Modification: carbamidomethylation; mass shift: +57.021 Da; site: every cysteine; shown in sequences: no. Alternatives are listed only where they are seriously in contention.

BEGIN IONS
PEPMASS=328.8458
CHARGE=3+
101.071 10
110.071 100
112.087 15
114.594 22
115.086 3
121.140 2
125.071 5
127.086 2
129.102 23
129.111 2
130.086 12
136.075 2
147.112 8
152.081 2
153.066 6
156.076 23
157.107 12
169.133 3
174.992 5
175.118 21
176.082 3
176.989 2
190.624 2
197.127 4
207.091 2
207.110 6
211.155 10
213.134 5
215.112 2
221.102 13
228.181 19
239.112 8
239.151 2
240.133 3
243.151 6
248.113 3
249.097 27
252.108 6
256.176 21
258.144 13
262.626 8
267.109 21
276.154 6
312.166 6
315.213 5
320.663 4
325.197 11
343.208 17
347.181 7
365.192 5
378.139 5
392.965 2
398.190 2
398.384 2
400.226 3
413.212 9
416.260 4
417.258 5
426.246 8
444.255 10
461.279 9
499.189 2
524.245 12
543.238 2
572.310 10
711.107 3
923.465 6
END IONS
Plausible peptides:
#1 RVSTQHEK (prob. 99%)
Intensity explained: 62%
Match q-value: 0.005
Protein match: Plasma membrane ATPase (DASC09_048750, A0AAV5QTI6)
Neutral mass: 983.516 Da
Ions assigned: imm(H) 110.071; int. HE-H2O 249.097; y1-H2O 129.102; b2 256.176; int. HE 267.109; a2 228.181; b3 343.208; imm(R-NH3) 112.087; y2-H2O 258.144; y1-NH3 130.086; y4-NH3 524.245; b3-H2O 325.197; b5 572.310; imm(Q) 101.071; b4 444.255; y3 413.212; b4-H2O 426.246; y1 147.112; y4-NH3^2 262.626; int. HE-CO 239.112; y3^2 207.110; y2 276.154; a3 315.213; a4 416.260; a1 129.111; b2-NH3 239.151

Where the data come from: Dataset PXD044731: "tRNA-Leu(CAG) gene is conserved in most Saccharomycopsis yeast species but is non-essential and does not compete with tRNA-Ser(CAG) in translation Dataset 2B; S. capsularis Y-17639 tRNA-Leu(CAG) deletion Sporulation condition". Derived from Saccharomycopsis capsularis. Sample details: strain: NRRL Y-17639; genotype: tRNA-Leu(CAG) deletion; material: cells; treatment: sporulation condition; medium: YM agar; time: 24 days at 25 °C. Proteins were digested with trypsin. Tandem mass spectra were obtained on Q Exactive. Fragment peaks have been charge-reduced to 1+ wherever their charge could be determined.